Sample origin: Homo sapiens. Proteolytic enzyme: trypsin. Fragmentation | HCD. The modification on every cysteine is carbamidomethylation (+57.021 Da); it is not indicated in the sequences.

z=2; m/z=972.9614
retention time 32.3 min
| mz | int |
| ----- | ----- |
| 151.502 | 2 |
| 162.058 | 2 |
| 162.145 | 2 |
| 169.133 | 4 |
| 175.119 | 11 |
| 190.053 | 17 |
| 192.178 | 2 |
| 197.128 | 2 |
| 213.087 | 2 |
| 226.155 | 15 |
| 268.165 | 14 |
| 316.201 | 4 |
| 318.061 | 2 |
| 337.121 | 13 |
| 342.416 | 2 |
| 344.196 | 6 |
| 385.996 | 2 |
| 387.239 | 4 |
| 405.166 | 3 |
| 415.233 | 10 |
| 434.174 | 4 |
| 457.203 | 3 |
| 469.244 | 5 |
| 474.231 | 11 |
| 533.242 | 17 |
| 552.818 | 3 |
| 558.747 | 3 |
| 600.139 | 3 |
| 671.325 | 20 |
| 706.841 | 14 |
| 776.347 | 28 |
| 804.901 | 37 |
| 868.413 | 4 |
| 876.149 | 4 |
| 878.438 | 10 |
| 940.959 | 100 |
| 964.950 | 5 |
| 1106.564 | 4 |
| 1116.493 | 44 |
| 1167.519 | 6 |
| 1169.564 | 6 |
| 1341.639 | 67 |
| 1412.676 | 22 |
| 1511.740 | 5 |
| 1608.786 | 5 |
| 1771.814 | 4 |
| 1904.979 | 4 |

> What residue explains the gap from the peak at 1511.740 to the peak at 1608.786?
gap=97.046; residue=proline (P); residue mass=97.053

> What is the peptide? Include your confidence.
[Acetyl]-M[Oxidation]FPVAPKPQDSSQPSDR (99%)

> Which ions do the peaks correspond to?
parent-CH4SO++ 940.959
y12 1341.639
y10 1116.493
y15++ 804.901
y7 776.347
y13 1412.676
y12++ 671.325
b1 190.053
b4 533.242
internal PK 226.155
y13++ 706.841
internal PVA 268.165
b2 337.121
y1 175.119
y4 474.231
internal FPVA 415.233
y16++ 878.438
internal FPV 344.196
b10 1169.564
y15 1608.786
b4-CH4SO 469.244
y14 1511.740
internal PV-CO 169.133
b3 434.174
y4-NH3 457.203
y10++ 558.747
internal PV 197.128
a1 162.058

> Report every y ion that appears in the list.
y1, y4, y7, y10, y12, y13, y14, y15 and y16.

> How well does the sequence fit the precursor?
A theoretical m/z of 972.9596 puts the error at +1.8 ppm.

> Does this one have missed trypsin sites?
None present.

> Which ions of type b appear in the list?
b1, b2, b3, b4 and b10.